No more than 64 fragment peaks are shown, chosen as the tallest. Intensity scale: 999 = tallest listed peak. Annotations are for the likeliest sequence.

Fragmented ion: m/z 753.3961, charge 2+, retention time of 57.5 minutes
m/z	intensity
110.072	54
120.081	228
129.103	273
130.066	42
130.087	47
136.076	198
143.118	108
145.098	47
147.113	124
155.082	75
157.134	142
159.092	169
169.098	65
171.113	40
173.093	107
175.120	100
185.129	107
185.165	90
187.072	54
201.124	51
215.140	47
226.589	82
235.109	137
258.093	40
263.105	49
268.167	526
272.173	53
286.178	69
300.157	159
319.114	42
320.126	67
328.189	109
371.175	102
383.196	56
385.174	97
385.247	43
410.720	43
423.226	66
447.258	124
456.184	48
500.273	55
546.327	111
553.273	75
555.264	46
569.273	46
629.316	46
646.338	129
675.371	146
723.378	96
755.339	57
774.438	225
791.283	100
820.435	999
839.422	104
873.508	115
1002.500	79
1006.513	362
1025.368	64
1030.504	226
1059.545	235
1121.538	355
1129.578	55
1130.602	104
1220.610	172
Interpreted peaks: 175.120 y1 +R | 553.273 y5 | 723.378 y7 +GL | 820.435 y8 +P | 410.720 y8++ | 1006.513 y9 +W | 1121.538 y10 +D | 1220.610 y11 +V | 173.093 b2 +AT | 286.178 b3 +I | 385.247 b4 +V | 500.273 b5 +D | 155.082 b2-H2O | 268.167 b3-H2O | 145.098 a2 | 143.118 internal GL-CO | 171.113 internal GL | 215.140 internal TI | 328.189 internal IVD | 136.076 Y immonium | 159.092 W immonium
Match: ATIVDWPGLGYSAR
Match confidence: near certain, 99%
PTMs: none | Molecular formula: C69H104N18O20 | Error: +6.8 ppm | Cleavages seen: 8 of 13 | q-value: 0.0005

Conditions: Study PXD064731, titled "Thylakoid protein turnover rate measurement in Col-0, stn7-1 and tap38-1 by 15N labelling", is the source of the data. Sample from Arabidopsis thaliana. The sample: strain: Col-0; genotype: wild type; treatment: 15N metabolic labelling. Digest: trypsin. Acquisition details: instrument Orbitrap Exploris 240, fragmentation HCD.